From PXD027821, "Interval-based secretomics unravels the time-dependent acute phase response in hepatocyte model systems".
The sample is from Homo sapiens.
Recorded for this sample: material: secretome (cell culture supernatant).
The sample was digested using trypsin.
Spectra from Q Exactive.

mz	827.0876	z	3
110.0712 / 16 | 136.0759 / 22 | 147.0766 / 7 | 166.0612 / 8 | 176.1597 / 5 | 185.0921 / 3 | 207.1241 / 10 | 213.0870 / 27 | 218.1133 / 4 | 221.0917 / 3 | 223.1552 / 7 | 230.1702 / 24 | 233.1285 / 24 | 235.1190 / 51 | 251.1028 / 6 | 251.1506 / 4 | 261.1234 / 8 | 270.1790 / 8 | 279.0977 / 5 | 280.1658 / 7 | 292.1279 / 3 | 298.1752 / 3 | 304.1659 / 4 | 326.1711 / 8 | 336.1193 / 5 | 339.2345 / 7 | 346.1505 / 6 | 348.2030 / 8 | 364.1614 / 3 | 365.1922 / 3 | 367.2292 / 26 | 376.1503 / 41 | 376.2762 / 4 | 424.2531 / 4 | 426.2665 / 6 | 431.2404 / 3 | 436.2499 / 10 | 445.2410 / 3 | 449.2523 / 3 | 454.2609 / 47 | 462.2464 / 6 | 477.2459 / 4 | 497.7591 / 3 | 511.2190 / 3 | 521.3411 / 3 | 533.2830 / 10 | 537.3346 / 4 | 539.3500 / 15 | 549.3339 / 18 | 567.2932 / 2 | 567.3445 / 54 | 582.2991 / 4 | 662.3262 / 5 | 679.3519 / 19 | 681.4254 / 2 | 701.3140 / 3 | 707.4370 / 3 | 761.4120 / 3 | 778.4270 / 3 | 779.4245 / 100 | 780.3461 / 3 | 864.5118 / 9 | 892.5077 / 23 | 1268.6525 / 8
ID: [TMT6plex]-HSLPDLPYDYGALEPHINAQ
Chance of being right: 99%
Modified residues: a TMT 6/10/11-plex tag on the N-terminus; Formula: C110[13C]4H168N27[15N]O34; Calculated mass: 2478.2382 Da; Precursor error: +1.1 ppm; Species: Homo sapiens; Peptide ends: one end was not made by the enzyme; Residues whose order the peaks leave open: P4-D5, P7-E14, I17-N18
Peaks accounted for: 147.0766 = y1 +Q, 218.1133 = y2 +A, 445.2410 = y4 +IN, 582.2991 = y5 +H, 679.3519 = y6 +P, 367.2292 = b1 +[TMT6plex]-H, 454.2609 = b2 +S, 567.3445 = b3 +L, 779.4245 = b5 +PD, 892.5077 = b6 +L, 662.3262 = y6-NH3, 436.2499 = b2-H2O, 549.3339 = b3-H2O, 761.4120 = b5-H2O, 339.2345 = a1, 426.2665 = a2, 539.3500 = a3, 864.5118 = a6, 185.0921 = internal-PD-CO, 207.1241 = internal-PH-CO, 213.0870 = internal-PD, 221.0917 = internal-YG, 223.1552 = internal-HI-CO, 233.1285 = internal-PY-CO, 235.1190 = internal-PH, 251.1028 = internal-YD-CO, 251.1506 = internal-HI, 261.1234 = internal-PY, 279.0977 = internal-YD, 280.1658 = internal-SLP-H2O, 292.1279 = internal-YGA, 298.1752 = internal-SLP, 326.1711 = internal-LPD, 336.1193 = internal-DYG, 346.1505 = internal-EPH-H2O, 348.2030 = internal-PHI, 364.1614 = internal-EPH, 365.1922 = internal-HIN, 376.1503 = internal-PYD, 462.2464 = internal-PHIN, 477.2459 = internal-LEPH, 533.2830 = internal-PHINA, 701.3140 = internal-PDLPYD, 110.0712 = imm. H, 136.0759 = imm. Y, 230.1702 = cleaved tag